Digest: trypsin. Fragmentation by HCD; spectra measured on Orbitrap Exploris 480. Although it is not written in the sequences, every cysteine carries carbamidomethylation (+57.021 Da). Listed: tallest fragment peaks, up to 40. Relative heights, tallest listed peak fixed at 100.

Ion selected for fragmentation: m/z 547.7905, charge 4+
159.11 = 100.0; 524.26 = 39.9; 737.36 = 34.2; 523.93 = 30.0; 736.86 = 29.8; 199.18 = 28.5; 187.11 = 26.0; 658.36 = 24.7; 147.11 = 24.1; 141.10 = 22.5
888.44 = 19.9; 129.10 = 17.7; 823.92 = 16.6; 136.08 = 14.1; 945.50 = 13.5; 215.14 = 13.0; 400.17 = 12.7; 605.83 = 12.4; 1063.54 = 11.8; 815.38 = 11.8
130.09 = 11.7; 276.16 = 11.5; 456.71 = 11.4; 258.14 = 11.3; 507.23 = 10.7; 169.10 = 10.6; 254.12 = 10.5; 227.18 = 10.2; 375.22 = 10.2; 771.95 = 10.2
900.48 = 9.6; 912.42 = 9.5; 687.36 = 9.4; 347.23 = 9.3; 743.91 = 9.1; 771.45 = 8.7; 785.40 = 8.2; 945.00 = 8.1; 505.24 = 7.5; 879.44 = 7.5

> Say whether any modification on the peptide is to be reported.
No, nothing to report.

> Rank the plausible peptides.
SVILECLYHQNDKQISIK
How sure: firm
Alternative assignments: none in contention

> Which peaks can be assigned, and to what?
129.10 y1-18, 130.09 y1-17, 136.08 Imm-Y, 147.11 y1, 159.11 a2, 169.10 b2-18, 187.11 b2, 347.23 y3, 605.83 y10(2+), 687.36 y11(2+), 743.91 y12(2+), 823.92 y13(2+), 879.44 y14-18(2+), 888.44 y14(2+), 945.00 y15(2+), 945.50 y15(2+) iso1
Probable second peptide in the scan: APGSAGHYELPWVEK (3+, m/z 547.61): 276.16 y2, 375.22 y3, 658.36 y5, 900.48 y7, 1063.54 y8